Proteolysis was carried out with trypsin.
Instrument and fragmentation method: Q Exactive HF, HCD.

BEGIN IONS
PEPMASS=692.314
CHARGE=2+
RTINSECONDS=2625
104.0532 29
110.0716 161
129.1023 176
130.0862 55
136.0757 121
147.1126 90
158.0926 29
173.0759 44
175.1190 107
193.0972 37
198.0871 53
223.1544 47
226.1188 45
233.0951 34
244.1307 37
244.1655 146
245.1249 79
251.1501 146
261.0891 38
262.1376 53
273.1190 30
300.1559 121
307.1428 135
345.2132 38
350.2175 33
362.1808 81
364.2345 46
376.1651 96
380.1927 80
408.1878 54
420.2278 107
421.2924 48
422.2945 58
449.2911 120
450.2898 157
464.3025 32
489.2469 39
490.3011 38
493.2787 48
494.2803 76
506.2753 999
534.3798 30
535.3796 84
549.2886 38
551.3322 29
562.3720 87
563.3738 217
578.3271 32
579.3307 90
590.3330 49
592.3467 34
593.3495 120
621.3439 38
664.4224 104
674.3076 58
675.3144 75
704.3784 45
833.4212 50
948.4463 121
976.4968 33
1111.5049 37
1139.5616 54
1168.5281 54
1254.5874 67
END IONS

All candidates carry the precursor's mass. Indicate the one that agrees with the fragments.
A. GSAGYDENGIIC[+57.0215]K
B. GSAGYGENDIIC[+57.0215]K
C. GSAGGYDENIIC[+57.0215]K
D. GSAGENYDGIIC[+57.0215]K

Candidate A, GSAGYDENGIIC[+57.0215]K. For the b and y ions, the match counts are 10 for A, 7 for B, 6 for C and 7 for D.

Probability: 0.99
Annotation:
| m/z | ion |
|---|---|
| 129.1023 | y1-18 |
| 130.0862 | y1-17 |
| 136.0757 | immonium Y |
| 147.1126 | y1 |
| 198.0871 | b3-18 |
| 245.1249 | a4 |
| 273.1190 | b4 |
| 307.1428 | y2 |
| 420.2278 | y3 |
| 590.3330 | y5 |
| 704.3784 | y6 |
| 833.4212 | y7 |
| 948.4463 | y8 |
| 1111.5049 | y9 |
| 1168.5281 | y10 |